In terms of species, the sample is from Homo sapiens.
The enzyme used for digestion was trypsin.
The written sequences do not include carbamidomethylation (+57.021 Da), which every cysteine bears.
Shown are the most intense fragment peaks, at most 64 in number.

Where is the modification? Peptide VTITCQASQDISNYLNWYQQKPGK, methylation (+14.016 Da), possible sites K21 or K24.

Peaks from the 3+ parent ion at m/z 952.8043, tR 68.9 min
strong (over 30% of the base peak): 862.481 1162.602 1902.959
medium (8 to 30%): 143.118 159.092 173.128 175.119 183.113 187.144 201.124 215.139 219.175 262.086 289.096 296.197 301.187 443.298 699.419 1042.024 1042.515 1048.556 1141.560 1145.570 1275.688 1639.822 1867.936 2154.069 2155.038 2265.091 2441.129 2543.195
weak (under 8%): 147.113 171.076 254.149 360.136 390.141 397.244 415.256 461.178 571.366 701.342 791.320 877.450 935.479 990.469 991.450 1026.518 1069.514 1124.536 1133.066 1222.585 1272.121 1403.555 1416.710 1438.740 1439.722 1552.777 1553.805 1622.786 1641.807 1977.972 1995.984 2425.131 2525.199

The assignment to K21 agrees with y1 at 147.113 and y3 at 301.187, while the assignment to K24 does not. The residue carrying it is K21: VTITCQASQDISNYLNWYQQK[Methyl]PGK.

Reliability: 0.90
Explained peaks:
y9	1162.602
y7	862.481
y13	1639.822
y18	2154.069
b2	201.124
y3	301.187
y10	1275.688
y21	2543.195
y8	1048.556
b3-H2O	296.197
y15	1867.936
a2	173.128
Imm-W	159.092
y19-NH3	2265.091
b2-H2O	183.113
internal TI	215.139
y9-NH3	1145.570
y19 2+	1141.560
internal CQ	289.096
y6	699.419
internal TI-CO	187.144
y4	443.298
y17 2+	1042.024
internal TC	262.086
y16	1995.984
y20-NH3	2425.131
y1	147.113
y11	1438.740
y12	1552.777
internal CQA	360.136
y5	571.366
y13-NH3	1622.786
y21 2+	1272.121
b4	415.256
y16-H2O	1977.972
b4-H2O	397.244
y21-H2O	2525.199
y19-NH3 2+	1133.066